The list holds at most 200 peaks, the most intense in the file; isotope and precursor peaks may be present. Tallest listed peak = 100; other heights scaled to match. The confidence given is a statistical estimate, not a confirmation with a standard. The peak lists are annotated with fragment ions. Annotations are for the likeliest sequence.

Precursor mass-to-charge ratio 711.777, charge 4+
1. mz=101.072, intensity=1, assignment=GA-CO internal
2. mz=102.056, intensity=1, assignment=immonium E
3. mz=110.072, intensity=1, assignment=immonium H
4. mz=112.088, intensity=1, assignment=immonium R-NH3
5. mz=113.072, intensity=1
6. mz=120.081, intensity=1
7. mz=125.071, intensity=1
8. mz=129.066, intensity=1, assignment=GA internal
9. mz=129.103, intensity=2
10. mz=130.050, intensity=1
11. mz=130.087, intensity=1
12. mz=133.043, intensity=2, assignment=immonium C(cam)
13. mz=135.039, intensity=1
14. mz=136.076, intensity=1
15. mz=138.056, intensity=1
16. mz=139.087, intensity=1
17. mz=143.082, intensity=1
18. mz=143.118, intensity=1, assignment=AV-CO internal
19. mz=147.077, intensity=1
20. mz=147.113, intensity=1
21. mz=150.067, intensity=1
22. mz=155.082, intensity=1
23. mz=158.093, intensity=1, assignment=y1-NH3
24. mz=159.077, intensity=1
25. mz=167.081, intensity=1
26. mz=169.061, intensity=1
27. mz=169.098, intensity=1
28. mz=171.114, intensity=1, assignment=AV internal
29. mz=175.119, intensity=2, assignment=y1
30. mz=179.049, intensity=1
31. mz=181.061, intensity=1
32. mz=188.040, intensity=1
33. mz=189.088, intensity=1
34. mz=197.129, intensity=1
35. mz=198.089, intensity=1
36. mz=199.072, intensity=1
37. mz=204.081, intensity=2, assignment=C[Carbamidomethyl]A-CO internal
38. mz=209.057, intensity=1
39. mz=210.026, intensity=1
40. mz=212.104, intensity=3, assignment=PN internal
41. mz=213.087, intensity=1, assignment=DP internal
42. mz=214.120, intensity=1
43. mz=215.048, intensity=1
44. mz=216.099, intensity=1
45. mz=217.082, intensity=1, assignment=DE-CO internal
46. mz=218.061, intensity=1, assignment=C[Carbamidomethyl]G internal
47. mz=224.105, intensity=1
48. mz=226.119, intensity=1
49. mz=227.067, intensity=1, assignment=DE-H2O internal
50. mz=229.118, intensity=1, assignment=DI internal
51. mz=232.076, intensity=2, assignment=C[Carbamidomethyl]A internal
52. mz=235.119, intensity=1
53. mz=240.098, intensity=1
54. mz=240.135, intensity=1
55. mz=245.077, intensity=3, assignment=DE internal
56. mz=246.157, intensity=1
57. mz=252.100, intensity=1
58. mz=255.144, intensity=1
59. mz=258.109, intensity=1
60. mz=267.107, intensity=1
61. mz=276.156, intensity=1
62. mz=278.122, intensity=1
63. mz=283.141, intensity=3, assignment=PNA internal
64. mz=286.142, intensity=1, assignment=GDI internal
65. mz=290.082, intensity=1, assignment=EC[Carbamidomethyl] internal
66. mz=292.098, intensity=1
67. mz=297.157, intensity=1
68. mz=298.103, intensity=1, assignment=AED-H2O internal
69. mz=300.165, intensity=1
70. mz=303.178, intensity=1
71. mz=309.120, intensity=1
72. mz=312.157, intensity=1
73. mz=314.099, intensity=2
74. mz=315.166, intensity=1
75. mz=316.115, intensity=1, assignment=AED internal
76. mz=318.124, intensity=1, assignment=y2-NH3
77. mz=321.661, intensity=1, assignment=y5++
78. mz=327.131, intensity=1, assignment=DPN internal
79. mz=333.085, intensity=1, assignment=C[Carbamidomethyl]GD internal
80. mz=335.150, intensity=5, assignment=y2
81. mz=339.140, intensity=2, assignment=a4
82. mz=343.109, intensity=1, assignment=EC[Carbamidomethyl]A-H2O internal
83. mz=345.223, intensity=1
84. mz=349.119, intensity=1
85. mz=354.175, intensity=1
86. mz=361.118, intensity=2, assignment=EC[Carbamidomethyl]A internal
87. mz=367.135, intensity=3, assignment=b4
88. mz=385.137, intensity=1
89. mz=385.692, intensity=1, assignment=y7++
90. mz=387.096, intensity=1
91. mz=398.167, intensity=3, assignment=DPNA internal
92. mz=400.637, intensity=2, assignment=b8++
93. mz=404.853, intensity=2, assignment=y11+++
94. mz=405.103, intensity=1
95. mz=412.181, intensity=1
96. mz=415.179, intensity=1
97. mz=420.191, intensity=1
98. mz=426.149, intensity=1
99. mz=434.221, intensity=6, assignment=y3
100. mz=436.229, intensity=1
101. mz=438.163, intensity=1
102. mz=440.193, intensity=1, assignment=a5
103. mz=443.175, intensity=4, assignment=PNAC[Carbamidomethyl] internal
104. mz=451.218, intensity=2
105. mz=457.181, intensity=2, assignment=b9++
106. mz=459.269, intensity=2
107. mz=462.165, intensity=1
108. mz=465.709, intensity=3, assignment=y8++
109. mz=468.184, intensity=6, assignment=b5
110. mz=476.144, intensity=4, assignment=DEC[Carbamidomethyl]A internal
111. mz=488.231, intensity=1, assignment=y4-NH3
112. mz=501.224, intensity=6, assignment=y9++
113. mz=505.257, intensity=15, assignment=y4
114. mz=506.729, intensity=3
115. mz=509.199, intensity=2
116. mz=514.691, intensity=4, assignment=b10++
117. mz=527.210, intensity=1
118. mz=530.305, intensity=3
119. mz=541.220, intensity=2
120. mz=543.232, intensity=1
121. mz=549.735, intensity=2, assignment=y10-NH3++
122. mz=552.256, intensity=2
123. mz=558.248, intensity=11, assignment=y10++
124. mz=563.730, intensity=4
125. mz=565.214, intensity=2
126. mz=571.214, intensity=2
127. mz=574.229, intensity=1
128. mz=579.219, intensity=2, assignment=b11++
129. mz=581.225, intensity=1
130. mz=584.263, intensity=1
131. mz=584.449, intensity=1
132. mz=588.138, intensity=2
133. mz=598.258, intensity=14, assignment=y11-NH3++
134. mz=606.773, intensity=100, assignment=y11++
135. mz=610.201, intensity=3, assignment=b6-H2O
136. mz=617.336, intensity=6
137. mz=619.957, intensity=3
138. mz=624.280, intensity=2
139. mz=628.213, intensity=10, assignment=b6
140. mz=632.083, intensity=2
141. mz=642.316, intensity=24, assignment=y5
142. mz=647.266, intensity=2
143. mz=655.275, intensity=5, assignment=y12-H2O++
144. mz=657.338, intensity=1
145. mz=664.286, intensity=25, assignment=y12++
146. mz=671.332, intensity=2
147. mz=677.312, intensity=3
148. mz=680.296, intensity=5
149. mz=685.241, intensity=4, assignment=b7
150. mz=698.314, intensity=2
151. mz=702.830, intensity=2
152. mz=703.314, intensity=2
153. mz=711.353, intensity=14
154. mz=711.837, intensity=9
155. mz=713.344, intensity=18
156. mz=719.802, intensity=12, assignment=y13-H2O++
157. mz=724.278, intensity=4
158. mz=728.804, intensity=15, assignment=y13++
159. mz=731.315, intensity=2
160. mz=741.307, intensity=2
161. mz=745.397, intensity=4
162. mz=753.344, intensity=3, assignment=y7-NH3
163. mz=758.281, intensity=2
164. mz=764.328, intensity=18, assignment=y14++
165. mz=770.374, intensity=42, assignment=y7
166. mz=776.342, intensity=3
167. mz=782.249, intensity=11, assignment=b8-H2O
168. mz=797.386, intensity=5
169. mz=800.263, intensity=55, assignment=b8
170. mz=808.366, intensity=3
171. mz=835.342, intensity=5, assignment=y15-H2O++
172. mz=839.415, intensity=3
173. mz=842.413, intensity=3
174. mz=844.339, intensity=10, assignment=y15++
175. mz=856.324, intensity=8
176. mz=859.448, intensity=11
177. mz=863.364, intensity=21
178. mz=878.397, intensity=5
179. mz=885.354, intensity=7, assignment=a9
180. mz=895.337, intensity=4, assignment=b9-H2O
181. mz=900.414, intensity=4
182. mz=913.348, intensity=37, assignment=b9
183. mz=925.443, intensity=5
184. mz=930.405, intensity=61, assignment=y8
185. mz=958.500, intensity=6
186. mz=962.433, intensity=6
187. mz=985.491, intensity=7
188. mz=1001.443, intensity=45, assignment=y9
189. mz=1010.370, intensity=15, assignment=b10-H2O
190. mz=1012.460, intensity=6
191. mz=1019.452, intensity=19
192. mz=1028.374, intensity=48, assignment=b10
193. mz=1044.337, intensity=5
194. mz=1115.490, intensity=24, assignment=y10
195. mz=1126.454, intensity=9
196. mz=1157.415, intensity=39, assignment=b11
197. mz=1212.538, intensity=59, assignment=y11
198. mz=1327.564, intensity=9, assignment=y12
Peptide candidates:
1) GDGHTC[Carbamidomethyl]GDIDEC[Carbamidomethyl]AEDPNAC[Carbamidomethyl]GAHAVC[Carbamidomethyl]R, 0.99
Modified residues: carbamidomethylation on C6, carbamidomethylation on C12, carbamidomethylation on C19 and carbamidomethylation on C25 | Molecular formula: C108H166N38O45S4 | Calculated mass: 2843.0752 Da | Explained intensity: 75% | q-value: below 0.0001 | From protein: Microneme protein MIC12 (BN1205_109190, B9QP44)

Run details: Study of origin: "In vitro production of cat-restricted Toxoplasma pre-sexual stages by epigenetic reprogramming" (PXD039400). The study covers Homo sapiens and Toxoplasma gondii RH. Sample details: strain: RH AP2XII-1 mAID / AP2XI-2 mAID; material: infected human foreskin fibroblast cells; genotype: AP2XII-1 and AP2XI-2 conditional double knockdown (auxin-inducible degron); treatment: indole-3-acetic acid (AP2 depletion); time: 48 h; medium: DMEM with 10% fetal bovine serum. Peptides were produced with trypsin as the protease. The mass spectrometer was Q Exactive HF.